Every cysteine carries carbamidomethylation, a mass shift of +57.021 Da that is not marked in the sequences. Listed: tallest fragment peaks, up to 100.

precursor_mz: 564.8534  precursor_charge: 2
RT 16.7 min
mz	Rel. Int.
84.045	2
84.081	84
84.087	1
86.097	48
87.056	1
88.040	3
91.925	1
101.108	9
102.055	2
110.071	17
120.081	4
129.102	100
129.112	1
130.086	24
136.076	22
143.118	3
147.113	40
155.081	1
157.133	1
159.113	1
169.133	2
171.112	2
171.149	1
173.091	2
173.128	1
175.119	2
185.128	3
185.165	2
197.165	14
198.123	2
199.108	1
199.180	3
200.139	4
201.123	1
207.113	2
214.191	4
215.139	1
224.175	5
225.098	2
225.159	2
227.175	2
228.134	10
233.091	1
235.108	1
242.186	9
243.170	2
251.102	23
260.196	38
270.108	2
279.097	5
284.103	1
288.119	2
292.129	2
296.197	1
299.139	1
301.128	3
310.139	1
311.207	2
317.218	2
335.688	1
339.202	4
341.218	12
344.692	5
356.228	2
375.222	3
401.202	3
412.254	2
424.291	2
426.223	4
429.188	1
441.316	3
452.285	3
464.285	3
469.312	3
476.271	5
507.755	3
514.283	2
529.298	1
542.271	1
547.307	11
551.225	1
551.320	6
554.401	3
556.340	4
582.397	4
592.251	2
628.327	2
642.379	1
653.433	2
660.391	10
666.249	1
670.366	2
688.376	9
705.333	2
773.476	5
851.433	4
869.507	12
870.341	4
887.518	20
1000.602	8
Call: KINLIATDLK 99%
Molecular formula: C51H93N13O15 | Precursor error: +0.7 ppm | Bonds covered: 9 of 9 | Species: Thermoclostridium stercorarium | Stretches of unproven order: none
Ions assigned: 84.081: immonium K-NH3, 86.097: immonium L/I, 87.056: immonium N, 88.040: immonium D, 101.108: a1, 129.102: y1-H2O, 130.086: y1-NH3, 147.113: y1, 214.191: a2, 224.175: b2-H2O, 225.159: b2-NH3, 242.186: b2, 243.170: y2-NH3, 260.196: y2, 270.108: ATD-H2O internal, 288.119: ATD internal, 339.202: b3-NH3, 341.218: INL internal, 356.228: b3, 375.222: y3, 401.202: IATD internal, 412.254: NLIA internal, 441.316: a4, 452.285: b4-NH3, 469.312: b4, 476.271: y4, 529.298: y5-H2O, 547.307: y5, 554.401: a5, 556.340: prec-NH3 2+, 582.397: b5, 642.379: y6-H2O, 653.433: b6, 660.391: y6, 773.476: y7, 869.507: b8, 887.518: y8, 1000.602: y9

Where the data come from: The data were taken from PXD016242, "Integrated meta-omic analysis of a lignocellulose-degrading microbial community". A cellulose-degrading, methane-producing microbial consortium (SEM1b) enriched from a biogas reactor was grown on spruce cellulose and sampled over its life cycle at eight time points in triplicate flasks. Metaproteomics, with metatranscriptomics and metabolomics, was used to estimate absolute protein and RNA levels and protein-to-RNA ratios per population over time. Recorded for this sample: organism: SEM1b microbial consortium (Ruminiclostridium thermocellum, Coprothermobacter proteolyticus, Methanothermobacter thermautotrophicus and others); material: cells from culture; medium: spruce cellulose medium; time: 18 h. Proteolytic enzyme: trypsin. Peptides were fragmented with HCD and the spectra were recorded on Q Exactive.